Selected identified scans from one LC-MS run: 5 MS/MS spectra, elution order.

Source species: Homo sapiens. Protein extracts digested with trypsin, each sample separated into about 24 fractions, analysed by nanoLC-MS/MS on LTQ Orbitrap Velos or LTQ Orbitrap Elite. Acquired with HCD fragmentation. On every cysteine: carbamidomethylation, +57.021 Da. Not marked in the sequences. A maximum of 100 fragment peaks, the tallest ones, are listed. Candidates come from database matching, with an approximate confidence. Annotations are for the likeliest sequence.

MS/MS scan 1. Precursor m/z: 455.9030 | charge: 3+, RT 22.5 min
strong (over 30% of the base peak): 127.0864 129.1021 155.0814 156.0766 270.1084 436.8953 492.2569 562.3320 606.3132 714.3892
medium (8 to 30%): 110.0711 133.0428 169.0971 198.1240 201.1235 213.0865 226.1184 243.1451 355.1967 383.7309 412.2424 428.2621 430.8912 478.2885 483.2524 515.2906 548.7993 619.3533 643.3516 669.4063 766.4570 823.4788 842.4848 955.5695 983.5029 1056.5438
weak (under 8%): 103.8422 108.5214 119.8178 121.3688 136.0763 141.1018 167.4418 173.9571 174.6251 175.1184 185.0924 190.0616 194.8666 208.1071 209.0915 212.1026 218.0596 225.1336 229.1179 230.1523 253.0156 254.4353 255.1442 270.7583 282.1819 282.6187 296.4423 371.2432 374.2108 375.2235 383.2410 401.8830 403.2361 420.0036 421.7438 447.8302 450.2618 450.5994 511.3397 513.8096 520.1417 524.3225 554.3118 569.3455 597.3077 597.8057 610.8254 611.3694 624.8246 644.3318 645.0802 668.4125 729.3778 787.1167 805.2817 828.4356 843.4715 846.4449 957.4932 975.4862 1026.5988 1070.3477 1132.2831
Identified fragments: y1 +H = 156.0766; y2 +V = 255.1442; y3 +K = 383.2410; y4 +K = 511.3397; y6 +GT = 669.4063; y7 +P = 766.4570; y7^2 = 383.7309; y8 +G = 823.4788; y8^2 = 412.2424; y9 +C = 983.5029; y9^2 = 492.2569; y10^2 +I = 548.7993; y11^2 +D = 606.3132; y12^3 +P = 436.8953; b2 +GP = 155.0814; b3 +D = 270.1084; y8-H2O^2 = 403.2361; y9-H2O^2 = 483.2524; y11-NH3^2 = 597.8057; b12-NH3^2 = 597.3077; a2 = 127.0864; int PD-CO = 185.0924; int DI-CO = 201.1235; int GPG = 212.1026; int PD = 213.0865; int CG = 218.0596; int DI = 229.1179; Imm-H = 110.0711; Imm-C(cam) = 133.0428
Top candidate: GPDICGPGTKKVH
ID confidence: 0.99
Apparently also in the isolation window: KNPALKAQSGPVR, 3+, precursor 455.94. Ions: y1 = 175.1184; b2 = 243.1451; y4 = 428.2621; y5 = 515.2906; b5 = 524.3225; y6 = 643.3516; y7 = 714.3892; y8 = 842.4848; y9 = 955.5695; y10 = 1026.5988

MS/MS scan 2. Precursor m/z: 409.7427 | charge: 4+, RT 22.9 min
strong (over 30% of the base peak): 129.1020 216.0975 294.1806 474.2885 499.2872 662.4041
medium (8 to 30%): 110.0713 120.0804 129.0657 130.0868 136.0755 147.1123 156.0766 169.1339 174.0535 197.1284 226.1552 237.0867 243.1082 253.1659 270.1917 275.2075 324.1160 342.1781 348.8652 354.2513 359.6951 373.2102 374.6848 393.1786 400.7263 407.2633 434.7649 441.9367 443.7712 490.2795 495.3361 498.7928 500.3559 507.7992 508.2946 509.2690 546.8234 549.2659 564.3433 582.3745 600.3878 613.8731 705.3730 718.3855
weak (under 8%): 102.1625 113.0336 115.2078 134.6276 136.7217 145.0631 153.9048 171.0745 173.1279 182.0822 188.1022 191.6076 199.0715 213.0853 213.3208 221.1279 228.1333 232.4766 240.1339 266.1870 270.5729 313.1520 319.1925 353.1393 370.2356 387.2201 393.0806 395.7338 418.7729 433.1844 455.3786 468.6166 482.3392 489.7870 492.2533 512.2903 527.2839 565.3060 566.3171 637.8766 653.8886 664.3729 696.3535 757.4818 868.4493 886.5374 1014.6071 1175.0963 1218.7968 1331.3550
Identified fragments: y1 +K = 147.1123; y2 +K = 275.2075; y4 +PK = 500.3559; y6 +EK = 757.4818; y6^3 = 253.1659; y7 +E = 886.5374; y7^2 = 443.7712; y8 +Q = 1014.6071; y8^2 = 507.7992; y9^2 +I = 564.3433; y10^2 +V = 613.8731; y11^2 +P = 662.4041; y11^3 = 441.9367; y12^3 +P = 474.2885; b2 +TN = 216.0975; b3 +P = 313.1520; b5 +PV = 509.2690; y1-H2O = 129.1020; y1-NH3 = 130.0868; y7-H2O^2 = 434.7649; y8-H2O^2 = 498.7928; y8-NH3^2 = 499.2872; y11-NH3^2 = 653.8886; b2-NH3 = 199.0715; b4-NH3 = 393.1786; a2 = 188.1022; int PPV = 294.1806; int KPK = 354.2513; int PPVI = 407.2633; int PVIQEE = 696.3535
Top candidate: TNPPVIQEEKPKKK
ID confidence: 0.99

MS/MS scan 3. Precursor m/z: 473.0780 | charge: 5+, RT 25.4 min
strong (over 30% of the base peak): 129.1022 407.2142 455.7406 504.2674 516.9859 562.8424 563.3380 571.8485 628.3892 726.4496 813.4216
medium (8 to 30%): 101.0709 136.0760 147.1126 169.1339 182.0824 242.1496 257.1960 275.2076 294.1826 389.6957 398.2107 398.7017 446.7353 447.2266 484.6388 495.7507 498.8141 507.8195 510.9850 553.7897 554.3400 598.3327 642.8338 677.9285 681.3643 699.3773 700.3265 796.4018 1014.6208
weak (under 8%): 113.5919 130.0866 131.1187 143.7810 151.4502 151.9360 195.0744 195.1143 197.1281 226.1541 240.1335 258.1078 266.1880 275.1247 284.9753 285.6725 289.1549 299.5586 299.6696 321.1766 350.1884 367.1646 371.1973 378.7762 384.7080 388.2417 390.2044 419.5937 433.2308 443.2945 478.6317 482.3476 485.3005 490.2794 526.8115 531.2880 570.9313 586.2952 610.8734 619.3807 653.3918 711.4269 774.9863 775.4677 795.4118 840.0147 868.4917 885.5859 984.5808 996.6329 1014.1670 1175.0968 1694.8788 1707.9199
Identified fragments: y1 +K = 147.1126; y2 +K = 275.2076; y6^2 = 378.7762; y7 +E = 885.5859; y7^2 = 443.2945; y8 +E = 1014.6208; y8^2 = 507.8195; y9^2 +Q = 571.8485; y10^2 +I = 628.3892; y11^2 +V = 677.9285; y12^2 +P = 726.4496; y12^3 = 484.6388; y13^3 +P = 516.9859; b2 +LQ = 242.1496; b5 +REA = 598.3327; b5^2 = 299.6696; b6 +T = 699.3773; b6^2 = 350.1884; b7 +N = 813.4216; b7^2 = 407.2142; b8^2 +P = 455.7406; b9^2 +P = 504.2674; y1-H2O = 129.1022; y1-NH3 = 130.0866; y2-H2O = 257.1960; y8-H2O^2 = 498.8141; y9-H2O^2 = 562.8424; y9-NH3^2 = 563.3380; y10-H2O^2 = 619.3807; b6-H2O = 681.3643; b7-H2O = 795.4118; b7-NH3 = 796.4018; b7-H2O^2 = 398.2107; b7-NH3^2 = 398.7017; b8-H2O^2 = 446.7353; b8-NH3^2 = 447.2266; b9-NH3^2 = 495.7507; int PV-CO = 169.1339; int PP = 195.1143; int PV = 197.1281; int KP = 226.1541; int QE = 258.1078; int PPV = 294.1826; int KPKK = 482.3476; Imm-Q = 101.0709
Top candidate: LQREATNPPVIQEEKPKKKK
ID confidence: 0.99

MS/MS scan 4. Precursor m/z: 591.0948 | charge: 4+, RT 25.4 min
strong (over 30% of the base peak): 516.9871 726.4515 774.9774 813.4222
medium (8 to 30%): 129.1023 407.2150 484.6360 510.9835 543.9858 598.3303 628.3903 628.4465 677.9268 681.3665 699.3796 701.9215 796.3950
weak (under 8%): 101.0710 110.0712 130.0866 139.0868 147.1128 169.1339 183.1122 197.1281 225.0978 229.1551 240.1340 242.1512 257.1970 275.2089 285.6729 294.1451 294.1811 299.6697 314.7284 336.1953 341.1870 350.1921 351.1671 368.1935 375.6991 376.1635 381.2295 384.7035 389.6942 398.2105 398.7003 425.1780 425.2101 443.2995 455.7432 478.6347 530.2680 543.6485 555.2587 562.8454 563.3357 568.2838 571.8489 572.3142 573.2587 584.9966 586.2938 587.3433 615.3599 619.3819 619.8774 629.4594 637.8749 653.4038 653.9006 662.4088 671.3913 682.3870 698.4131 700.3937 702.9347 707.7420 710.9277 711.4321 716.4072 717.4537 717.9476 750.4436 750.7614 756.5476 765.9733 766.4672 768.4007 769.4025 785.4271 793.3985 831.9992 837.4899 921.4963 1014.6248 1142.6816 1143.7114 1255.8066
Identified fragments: y1 +K = 147.1128; y2 +K = 275.2089; y5 +PKK = 628.4465; y5^2 = 314.7284; y6 +K = 756.5476; y7^2 +E = 443.2995; y8 +E = 1014.6248; y9 +Q = 1142.6816; y9^2 = 571.8489; y10^2 +I = 628.3903; y11^2 +V = 677.9268; y12^2 +P = 726.4515; y12^3 = 484.6360; y13^2 +P = 774.9774; y13^3 = 516.9871; y14^2 +N = 831.9992; b2 +LQ = 242.1512; b5 +REA = 598.3303; b5^2 = 299.6697; b6 +T = 699.3796; b6^2 = 350.1921; b7 +N = 813.4222; b7^2 = 407.2150; b8^2 +P = 455.7432; y1-H2O = 129.1023; y1-NH3 = 130.0866; y2-H2O = 257.1970; y9-H2O^2 = 562.8454; y9-NH3^2 = 563.3357; y10-H2O^2 = 619.3819; y10-NH3^2 = 619.8774; y12-H2O^2 = 717.4537; y13-H2O^2 = 765.9733; y13-NH3^2 = 766.4672; b3-NH3 = 381.2295; b6-H2O = 681.3665; b6-H2O^2 = 341.1870; b7-NH3 = 796.3950; b7-H2O^2 = 398.2105; b7-NH3^2 = 398.7003; a7 = 785.4271; int PV-CO = 169.1339; int PV = 197.1281; int PPV = 294.1811; Imm-Q = 101.0710
Top candidate: LQREATNPPVIQEEKPKKKK
ID confidence: 0.99

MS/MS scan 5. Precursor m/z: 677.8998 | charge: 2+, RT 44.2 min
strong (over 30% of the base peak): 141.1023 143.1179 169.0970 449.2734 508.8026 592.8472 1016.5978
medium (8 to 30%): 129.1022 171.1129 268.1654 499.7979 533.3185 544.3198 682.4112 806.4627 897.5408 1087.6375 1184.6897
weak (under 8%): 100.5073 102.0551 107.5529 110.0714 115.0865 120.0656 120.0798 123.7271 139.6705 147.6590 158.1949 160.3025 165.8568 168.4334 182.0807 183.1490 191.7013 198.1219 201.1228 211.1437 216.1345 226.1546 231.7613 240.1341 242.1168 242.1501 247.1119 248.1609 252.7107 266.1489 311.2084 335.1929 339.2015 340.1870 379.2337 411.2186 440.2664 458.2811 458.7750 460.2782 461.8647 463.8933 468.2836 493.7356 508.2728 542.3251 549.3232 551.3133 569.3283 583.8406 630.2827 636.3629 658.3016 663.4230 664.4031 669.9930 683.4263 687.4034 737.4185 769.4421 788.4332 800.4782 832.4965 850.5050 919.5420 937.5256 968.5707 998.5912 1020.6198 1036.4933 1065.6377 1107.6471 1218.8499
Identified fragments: y1 +T = 120.0656; y2 +K = 248.1609; y3 +S = 335.1929; y5 +TI = 549.3232; y8 +IEK = 919.5420; y8^2 = 460.2782; y9 +P = 1016.5978; y9^2 = 508.8026; y10 +A = 1087.6375; y10^2 = 544.3198; y11 +P = 1184.6897; y11^2 = 592.8472; b2 +GL = 171.1129; b3 +P = 268.1654; b4 +A = 339.2015; b10 = 1020.6198; b11 +S = 1107.6471; y1-H2O = 102.0551; y9-H2O = 998.5912; y9-H2O^2 = 499.7979; y11-H2O^2 = 583.8406; a2 = 143.1179; a4 = 311.2084; int PA-CO = 141.1023; int PA = 169.0970; int LP-CO = 183.1490; int SK-H2O = 198.1219; int IS = 201.1228; int LP = 211.1437; int SK = 216.1345; int PAP = 266.1489; int PIE = 340.1870; int LPAP = 379.2337; int PIEK = 468.2836; int PAPIE = 508.2728; int PIEKT = 569.3283; int PIEKTI = 682.4112
Top candidate: GLPAPIEKTISKT
ID confidence: 0.99